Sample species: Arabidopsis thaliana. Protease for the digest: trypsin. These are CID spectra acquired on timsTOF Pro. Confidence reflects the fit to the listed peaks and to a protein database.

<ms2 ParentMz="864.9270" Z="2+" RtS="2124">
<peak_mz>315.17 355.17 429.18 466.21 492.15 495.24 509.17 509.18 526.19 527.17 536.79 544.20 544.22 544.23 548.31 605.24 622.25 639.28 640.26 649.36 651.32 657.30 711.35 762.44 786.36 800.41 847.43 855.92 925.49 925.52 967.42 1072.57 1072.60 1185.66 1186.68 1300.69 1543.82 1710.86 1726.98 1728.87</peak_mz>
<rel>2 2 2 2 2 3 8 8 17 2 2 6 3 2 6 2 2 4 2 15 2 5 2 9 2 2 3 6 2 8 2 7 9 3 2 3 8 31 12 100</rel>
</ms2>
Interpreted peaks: b4 (429.18) | b5-H2O (526.19) | b5-NH3 (527.17) | y9++ (536.79) | b5 (544.20) | y5 (548.31) | b6-H2O (639.28) | b6-NH3 (640.26) | y6 (649.36) | b6 (657.30) | y7 (762.44) | y14++ (800.41) | parent-H2O++ (855.92) | y8 (925.49) | b8 (967.42) | y9 (1072.57) | y10 (1185.66) | y11 (1300.69)
Putative peptide: EGQNDIFYITGESKK (near certain)
Mods: none
Monoisotopic mass: 1727.8366 Da
Mass error: +1.6 ppm
Measured neutral mass: 1727.839 Da
Order taken from the database: G2-N4, G11-K15